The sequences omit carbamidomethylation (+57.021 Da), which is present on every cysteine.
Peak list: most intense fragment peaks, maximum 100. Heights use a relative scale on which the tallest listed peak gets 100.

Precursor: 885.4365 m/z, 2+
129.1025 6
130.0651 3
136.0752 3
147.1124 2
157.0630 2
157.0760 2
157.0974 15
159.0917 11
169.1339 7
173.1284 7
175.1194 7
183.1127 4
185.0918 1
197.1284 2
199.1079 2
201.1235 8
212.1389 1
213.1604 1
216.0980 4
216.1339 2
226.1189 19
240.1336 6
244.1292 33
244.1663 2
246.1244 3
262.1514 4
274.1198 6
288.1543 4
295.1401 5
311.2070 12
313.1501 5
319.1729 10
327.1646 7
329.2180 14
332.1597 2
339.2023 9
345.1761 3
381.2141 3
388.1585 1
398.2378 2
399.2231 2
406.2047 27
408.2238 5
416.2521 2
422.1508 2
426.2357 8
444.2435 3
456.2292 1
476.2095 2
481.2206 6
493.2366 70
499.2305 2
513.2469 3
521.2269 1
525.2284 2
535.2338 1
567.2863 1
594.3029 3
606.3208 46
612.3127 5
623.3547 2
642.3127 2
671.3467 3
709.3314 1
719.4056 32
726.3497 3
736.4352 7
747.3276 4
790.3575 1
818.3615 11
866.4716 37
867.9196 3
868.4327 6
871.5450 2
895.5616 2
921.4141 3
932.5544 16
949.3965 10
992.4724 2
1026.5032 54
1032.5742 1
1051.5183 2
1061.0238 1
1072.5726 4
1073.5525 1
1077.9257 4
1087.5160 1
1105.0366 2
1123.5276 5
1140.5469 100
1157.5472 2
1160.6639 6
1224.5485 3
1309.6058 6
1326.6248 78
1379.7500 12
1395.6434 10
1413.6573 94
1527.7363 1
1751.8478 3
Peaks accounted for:
175.1194 → y1 +R
262.1514 → y2 +S
319.1729 → y3 +G
406.2047 → y4 +S
493.2366 → y5 +S
606.3208 → y6 +L
719.4056 → y7 +L
866.4716 → y8 +F
1026.5032 → y9 +C
1140.5469 → y10 +N
1326.6248 → y11 +W
1413.6573 → y12 +S
157.0974 → b2 +VG
244.1292 → b3 +S
444.2435 → b5 +LS
476.2095 → y5-NH3
1123.5276 → y10-NH3
1309.6058 → y11-NH3
1395.6434 → y12-H2O
226.1189 → b3-H2O
339.2023 → b4-H2O
426.2357 → b5-H2O
612.3127 → b6-H2O
129.1025 → a2
216.1339 → a3
416.2521 → a5
173.1284 → int SL-CO
183.1127 → int SL-H2O
201.1235 → int SL
246.1244 → int SW-CO
274.1198 → int SW
288.1543 → int SLS
345.1761 → int GSLS
388.1585 → int SWN
422.1508 → int NCF
535.2338 → int NCFL
159.0917 → immonium W
Candidate peptides:
* VGSLSWNCFLLSSGSR	99%
Precursor error: +1.0 ppm
Bonds covered: 14 of 15
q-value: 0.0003
Protein's organism: Nematostella vectensis
Order not shown by the fragments: V1-G2

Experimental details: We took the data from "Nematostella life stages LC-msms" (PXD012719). The sample was taken from Nematostella vectensis. The proteins had been digested by trypsin. The measurements were made on Q Exactive. Fragments with a clear isotope pattern were recalculated as singly charged ions.